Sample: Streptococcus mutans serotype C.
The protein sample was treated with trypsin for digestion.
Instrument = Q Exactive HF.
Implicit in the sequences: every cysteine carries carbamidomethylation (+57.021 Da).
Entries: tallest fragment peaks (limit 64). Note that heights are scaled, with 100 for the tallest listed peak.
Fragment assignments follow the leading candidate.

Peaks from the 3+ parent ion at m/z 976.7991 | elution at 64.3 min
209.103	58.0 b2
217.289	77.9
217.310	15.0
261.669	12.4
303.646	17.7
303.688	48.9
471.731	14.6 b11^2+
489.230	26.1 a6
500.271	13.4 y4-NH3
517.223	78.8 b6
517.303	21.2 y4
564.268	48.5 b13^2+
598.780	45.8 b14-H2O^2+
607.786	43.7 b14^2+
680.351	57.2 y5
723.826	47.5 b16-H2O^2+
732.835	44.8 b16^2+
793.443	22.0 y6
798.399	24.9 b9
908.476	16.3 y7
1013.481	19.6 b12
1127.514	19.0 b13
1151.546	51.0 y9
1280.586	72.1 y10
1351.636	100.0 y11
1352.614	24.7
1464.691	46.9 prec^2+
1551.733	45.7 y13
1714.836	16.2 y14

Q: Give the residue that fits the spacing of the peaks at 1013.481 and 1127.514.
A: A residue mass of 114.043, that of asparagine (N), matches the observed gap of 114.033.

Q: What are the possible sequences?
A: HAGGGHPLASGANSYSLAENEDIYQELK
Confidence: 99%
Next best: -